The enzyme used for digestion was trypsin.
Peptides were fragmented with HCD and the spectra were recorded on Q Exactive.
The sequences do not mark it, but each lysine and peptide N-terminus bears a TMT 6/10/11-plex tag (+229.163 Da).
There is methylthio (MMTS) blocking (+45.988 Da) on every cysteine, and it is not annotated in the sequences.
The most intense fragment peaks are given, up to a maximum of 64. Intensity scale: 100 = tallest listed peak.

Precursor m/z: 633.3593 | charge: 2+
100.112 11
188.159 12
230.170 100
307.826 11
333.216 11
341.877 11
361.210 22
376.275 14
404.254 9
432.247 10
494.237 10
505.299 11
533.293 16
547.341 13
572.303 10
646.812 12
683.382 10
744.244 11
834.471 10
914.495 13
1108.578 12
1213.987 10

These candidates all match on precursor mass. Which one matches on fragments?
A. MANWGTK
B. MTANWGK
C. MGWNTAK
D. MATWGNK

The answer is MATWGNK, option D. Number of matched b and y ions: 4 for A, 3 for B, 2 for C and 6 for D.

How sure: high
Annotated peaks: 230.170 is whole tag | 333.216 is a1 | 361.210 is b1 | 376.275 is y1 | 404.254 is a2 | 432.247 is b2 | 505.299 is a3 | 533.293 is b3 | 547.341 is y3 | 834.471 is y5